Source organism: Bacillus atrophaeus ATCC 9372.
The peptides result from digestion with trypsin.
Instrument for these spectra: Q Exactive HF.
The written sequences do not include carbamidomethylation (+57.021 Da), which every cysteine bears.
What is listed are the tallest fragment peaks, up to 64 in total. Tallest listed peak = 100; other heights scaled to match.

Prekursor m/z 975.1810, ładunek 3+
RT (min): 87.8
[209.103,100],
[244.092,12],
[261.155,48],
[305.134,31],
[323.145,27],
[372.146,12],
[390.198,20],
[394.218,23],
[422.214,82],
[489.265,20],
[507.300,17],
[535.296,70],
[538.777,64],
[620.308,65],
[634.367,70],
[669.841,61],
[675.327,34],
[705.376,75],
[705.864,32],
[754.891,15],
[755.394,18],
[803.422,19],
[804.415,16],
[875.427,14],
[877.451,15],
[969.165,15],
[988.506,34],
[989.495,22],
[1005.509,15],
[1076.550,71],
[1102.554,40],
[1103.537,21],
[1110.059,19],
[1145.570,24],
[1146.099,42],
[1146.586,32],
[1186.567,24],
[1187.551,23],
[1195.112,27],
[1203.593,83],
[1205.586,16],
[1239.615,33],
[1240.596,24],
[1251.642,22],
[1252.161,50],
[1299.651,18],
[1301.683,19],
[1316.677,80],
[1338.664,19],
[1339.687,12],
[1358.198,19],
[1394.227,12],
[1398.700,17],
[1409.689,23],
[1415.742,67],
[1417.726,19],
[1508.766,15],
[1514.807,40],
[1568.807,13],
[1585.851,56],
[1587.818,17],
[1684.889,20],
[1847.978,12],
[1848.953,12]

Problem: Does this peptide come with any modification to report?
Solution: No, nothing to report.

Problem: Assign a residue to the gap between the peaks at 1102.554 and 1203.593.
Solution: The residue mass of threonine (T) is 101.048, which matches the gap of 101.039.

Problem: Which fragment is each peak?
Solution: 261.155 [y2], 390.198 [y3], 489.265 [y4], 675.327 [y6], 803.422 [y7], 988.506 [y9], 1102.554 [y10], 1203.593 [y11], 1316.677 [y12], 1415.742 [y13], 1514.807 [y14], 1585.851 [y15], 1847.978 [y17], 1110.059 [y21^2], 1145.570 [y22^2], 1195.112 [y23^2], 1251.642 [y24^2], 1358.198 [y26^2], 209.103 [b2], 323.145 [b3], 422.214 [b4], 535.296 [b5], 634.367 [b6], 877.451 [b9], 1005.509 [b10], 1076.550 [b11], 538.777 [b11^2], 1239.615 [b12], 620.308 [b12^2], 1338.664 [b13], 669.841 [b13^2], 1508.766 [b15], 754.891 [b15^2], 1186.567 [y11-17], 1299.651 [y12-17], 1398.700 [y13-17], 1568.807 [y15-17], 305.134 [b3-18], 394.218 [a4], 507.300 [a5], 969.165 [precursor-18^3], 244.092 [DQ internal], 755.394 [b15^2 13C]

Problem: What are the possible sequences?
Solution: HANVIVAGDQAYVAVVLTNGQKGEVENK
ID confidence: 0.99